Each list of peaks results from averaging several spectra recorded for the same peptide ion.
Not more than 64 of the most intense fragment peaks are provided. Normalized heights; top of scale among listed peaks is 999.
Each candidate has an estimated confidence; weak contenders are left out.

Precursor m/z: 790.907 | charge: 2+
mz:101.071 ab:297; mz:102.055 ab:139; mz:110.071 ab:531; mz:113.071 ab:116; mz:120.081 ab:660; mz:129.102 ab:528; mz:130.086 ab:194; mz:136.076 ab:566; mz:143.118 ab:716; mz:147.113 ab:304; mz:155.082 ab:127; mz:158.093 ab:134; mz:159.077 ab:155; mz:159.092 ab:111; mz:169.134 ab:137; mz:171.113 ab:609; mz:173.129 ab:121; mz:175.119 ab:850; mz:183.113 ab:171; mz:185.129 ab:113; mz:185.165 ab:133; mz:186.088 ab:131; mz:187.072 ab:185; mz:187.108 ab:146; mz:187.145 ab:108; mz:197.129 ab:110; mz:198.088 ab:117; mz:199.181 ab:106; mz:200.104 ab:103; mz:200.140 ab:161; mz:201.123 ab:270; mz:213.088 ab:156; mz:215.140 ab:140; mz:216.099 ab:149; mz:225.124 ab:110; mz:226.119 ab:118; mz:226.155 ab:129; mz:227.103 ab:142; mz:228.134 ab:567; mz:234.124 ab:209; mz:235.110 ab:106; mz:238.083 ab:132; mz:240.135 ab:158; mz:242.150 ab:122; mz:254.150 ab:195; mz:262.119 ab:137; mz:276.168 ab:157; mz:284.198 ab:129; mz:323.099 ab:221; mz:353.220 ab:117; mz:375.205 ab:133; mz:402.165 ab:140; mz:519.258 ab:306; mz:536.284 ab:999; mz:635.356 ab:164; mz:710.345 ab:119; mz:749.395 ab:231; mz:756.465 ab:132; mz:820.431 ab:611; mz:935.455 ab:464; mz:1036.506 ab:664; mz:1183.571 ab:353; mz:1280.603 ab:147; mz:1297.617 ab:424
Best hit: AVINFTDANVPYTR (prob. 99%)
Mods: none; Chemical formula: C71H109N19O22; Explained intensity: 63%; Residues whose order the peaks leave open: A1-V2, P11-Y12
Matched peaks:
imm(F)	120.08
imm(Y)	136.08
a2+	143.12
y1-NH3+	158.09
internal DA-CO	159.08
internal VP-CO	169.13
b2+	171.11
y1+	175.12
internal AN	186.09
internal DA	187.07
internal VP	197.13
internal IN-CO	200.14
internal IN	228.13
internal NF-CO	234.12
internal NF	262.12
y2+	276.17
b3+	284.20
internal INF	375.21
internal TDAN	402.17
y4-NH3+	519.26
y4+	536.28
y5+	635.36
y6+	749.40
y7+	820.43
y8+	935.46
y9+	1036.51
y10+	1183.57
y11-NH3+	1280.60
y11+	1297.62

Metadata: Sample source (organism): Escherichia coli. Ion dissociation was performed by HCD.